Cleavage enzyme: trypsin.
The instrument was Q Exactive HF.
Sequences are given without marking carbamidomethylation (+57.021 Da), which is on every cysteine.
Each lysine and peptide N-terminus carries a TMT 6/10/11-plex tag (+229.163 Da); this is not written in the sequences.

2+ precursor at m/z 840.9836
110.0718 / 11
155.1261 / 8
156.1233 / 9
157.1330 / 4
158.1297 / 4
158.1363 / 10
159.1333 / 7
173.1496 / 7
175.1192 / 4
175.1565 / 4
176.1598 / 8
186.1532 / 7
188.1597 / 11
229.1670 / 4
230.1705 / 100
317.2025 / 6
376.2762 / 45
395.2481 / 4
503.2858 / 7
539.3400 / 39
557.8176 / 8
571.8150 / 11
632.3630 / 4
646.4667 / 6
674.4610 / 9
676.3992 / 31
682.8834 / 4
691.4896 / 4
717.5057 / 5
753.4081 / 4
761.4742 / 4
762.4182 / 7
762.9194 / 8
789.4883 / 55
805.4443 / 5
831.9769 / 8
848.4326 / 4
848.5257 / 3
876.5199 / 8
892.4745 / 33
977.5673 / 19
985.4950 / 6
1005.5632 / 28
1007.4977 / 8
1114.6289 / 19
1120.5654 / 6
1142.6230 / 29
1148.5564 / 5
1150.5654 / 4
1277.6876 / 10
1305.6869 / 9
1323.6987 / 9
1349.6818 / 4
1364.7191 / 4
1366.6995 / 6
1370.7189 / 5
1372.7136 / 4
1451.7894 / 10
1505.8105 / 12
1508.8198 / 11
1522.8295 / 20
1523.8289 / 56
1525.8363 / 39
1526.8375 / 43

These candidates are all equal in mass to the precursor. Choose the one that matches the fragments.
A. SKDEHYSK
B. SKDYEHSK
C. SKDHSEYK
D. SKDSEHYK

Option: D; peptide: SKDSEHYK. The b and y ions that match come to 8 for A, 8 for B, 11 for C and 16 for D.

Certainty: 99%
Assignments:
110.0718 imm H
230.1705 cleaved tag
317.2025 b1
376.2762 y1
503.2858 b5^2+
539.3400 y2
571.8150 b6^2+
646.4667 a2
674.4610 b2
676.3992 y3
682.8834 y7^2+
789.4883 b3
805.4443 y4
831.9769 p-H2O^2+
848.5257 a4
876.5199 b4
892.4745 y5
977.5673 a5
1005.5632 b5
1007.4977 y6
1114.6289 a6
1142.6230 b6
1277.6876 a7
1305.6869 b7